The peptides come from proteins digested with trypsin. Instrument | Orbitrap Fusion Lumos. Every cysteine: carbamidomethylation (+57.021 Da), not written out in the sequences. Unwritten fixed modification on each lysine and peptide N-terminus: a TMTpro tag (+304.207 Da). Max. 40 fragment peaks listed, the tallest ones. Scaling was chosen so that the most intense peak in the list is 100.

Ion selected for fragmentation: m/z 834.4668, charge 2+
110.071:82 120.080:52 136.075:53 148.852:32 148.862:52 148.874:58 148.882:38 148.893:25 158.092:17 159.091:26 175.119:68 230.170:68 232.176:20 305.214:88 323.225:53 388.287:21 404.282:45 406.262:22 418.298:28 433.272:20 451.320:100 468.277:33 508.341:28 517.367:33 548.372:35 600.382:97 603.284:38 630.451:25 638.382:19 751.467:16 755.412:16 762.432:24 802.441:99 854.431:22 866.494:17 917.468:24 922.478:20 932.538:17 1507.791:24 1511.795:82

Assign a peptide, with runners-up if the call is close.
YLGIN[+0.9840]SDGLVVGR
Match probability: 99%
Lower-ranked matches: none in contention

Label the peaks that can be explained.
136.08 -> immonium Y, 158.09 -> y1-NH3, 175.12 -> y1, 305.21 -> cleaved tag, 468.28 -> b1, 600.38 -> y6, 638.38 -> b3, 751.47 -> b4, 802.44 -> y8, 866.49 -> b5, 917.47 -> y9

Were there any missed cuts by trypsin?
None were missed.

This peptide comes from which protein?
Protein FRG1 (Frg1, P97376), residues 116 to 128.